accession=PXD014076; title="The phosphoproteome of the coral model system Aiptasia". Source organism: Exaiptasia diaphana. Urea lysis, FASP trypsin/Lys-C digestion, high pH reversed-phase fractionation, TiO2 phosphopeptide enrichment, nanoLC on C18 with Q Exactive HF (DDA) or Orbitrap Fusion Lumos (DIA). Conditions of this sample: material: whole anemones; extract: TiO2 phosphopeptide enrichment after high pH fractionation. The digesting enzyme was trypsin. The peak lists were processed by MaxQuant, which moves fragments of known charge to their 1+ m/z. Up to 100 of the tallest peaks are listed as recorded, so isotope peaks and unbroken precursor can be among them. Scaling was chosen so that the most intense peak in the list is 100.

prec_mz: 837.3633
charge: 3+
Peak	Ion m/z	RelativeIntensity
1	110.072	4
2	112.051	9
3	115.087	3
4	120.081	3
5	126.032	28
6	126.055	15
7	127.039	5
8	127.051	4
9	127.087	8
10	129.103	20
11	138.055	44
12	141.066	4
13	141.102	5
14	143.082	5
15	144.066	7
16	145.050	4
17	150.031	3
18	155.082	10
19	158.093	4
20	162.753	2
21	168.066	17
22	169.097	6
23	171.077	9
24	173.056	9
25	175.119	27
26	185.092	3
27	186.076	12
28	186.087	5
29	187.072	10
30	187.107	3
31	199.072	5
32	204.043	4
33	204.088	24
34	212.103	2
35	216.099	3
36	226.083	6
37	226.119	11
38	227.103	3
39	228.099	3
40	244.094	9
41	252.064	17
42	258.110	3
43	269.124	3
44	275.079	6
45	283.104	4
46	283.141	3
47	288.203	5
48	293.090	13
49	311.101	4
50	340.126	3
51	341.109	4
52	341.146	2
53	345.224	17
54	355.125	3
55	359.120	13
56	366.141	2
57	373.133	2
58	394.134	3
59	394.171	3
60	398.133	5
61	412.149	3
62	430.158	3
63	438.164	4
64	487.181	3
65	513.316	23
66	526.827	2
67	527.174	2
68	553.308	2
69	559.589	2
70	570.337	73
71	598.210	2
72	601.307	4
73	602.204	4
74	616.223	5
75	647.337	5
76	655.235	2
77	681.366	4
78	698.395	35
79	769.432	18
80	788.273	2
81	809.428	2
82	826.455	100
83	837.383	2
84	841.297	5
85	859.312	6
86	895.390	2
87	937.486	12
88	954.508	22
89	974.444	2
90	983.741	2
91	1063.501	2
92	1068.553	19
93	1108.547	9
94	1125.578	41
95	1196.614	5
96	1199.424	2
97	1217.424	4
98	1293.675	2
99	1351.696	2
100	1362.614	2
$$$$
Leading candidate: N(deam)GAN(deam)GADGEAGEDGPAGNQGAQGPAGLR
Posterior probability: 0.98
Modified residues: deamidation on N1 and deamidation on N4 | Precursor mass error: -0.8 ppm | Bonds covered: 20 of 27
Matched peaks:
GP-CO internal: 127.087
PA-CO internal: 141.102
GP internal: 155.082
y1-NH3: 158.093
PA internal: 169.097
b2: 173.056
y1: 175.119
QG internal: 186.087
AN(deam) internal: 187.072
a3: 216.099
b3-H2O: 226.083
GPA internal: 226.119
b3: 244.094
GEA internal: 258.110
QGP internal: 283.141
y2: 288.203
b4-H2O: 341.109
DGPA internal: 341.146
y3: 345.224
b4: 359.120
ADGE internal: 373.133
b5-H2O: 398.133
b6: 487.181
y5: 513.316
y6-NH3: 553.308
y6: 570.337
b7: 602.204
y14++: 647.337
y7-NH3: 681.366
y7: 698.395
y8: 769.432
b9: 788.273
y9-NH3: 809.428
y9: 826.455
b10-H2O: 841.297
b10: 859.312
y10-NH3: 937.486
y10: 954.508
y11: 1068.553
y12-NH3: 1108.547
y12: 1125.578
y13: 1196.614
b14: 1217.424
y14: 1293.675